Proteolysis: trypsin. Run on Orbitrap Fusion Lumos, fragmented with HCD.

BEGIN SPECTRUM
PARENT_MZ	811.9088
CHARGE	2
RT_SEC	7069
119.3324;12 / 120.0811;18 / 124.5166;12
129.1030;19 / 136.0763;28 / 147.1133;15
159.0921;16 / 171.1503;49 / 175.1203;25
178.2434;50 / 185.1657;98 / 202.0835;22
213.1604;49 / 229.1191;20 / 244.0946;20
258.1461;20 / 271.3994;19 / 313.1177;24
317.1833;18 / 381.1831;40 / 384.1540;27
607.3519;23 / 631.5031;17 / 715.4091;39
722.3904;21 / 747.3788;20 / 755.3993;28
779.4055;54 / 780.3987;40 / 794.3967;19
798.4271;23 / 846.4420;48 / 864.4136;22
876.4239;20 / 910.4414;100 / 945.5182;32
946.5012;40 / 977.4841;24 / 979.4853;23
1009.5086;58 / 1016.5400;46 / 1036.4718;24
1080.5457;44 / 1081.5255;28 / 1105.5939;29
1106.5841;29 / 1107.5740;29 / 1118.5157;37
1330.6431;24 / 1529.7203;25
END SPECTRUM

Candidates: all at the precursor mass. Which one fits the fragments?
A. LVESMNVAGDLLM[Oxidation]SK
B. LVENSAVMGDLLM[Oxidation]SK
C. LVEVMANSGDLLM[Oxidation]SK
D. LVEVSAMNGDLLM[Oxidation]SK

It is B, LVENSAVMGDLLM[Oxidation]SK. The b and y ion matches total 5 for A, 8 for B, 5 for C and 5 for D.

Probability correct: 99%
Fragment ions: 129.1030 (y1-H2O) | 147.1133 (y1) | 185.1657 (a2) | 213.1604 (b2) | 258.1461 (internal-SAV) | 317.1833 (y3-CH4SO) | 381.1831 (y3) | 607.3519 (y5) | 779.4055 (y7) | 846.4420 (y8-CH4SO) | 910.4414 (y8) | 1009.5086 (y9) | 1080.5457 (y10)